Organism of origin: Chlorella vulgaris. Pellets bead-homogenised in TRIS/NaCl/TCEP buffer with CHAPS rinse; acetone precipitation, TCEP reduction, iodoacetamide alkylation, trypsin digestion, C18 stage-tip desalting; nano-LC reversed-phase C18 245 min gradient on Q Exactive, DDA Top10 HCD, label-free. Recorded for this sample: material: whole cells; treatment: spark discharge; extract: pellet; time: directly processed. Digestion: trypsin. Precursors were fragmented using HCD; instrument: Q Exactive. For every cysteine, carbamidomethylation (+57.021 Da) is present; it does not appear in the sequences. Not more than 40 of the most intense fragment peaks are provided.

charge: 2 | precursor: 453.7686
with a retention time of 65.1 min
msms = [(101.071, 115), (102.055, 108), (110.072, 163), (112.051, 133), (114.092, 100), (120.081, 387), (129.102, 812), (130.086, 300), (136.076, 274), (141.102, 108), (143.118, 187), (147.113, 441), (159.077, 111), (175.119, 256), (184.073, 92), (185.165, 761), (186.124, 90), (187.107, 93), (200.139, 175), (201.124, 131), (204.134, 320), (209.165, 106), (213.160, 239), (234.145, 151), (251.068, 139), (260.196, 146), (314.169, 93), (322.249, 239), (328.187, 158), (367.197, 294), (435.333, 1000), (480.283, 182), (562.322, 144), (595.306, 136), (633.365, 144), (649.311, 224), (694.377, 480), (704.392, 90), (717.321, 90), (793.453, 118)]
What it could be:
1. IVVDLYGK: 99%
Modified residues: none | Molecular formula: C43H71N9O12 | Precursor error: +0.5 ppm | Backbone bonds with an ion: 7 of 7 | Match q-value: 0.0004 | Protein match: PPIase cyclophilin-type domain-containing protein (D9Q98_002281, A0A9D4TW85) | Residues: 133-140 | Organism: Chlorella vulgaris | Order taken from the database: none
Assigned peaks: 147.113: y1, 204.134: y2, 367.197: y3, 480.283: y4, 595.306: y5, 694.377: y6, 793.453: y7, 213.160: b2, 129.102: y1-18, 130.086: y1-17, 186.124: y2-18, 187.107: y2-17, 185.165: a2, 314.169: internal-VVD, 328.187: internal-VDL, 136.076: immonium Y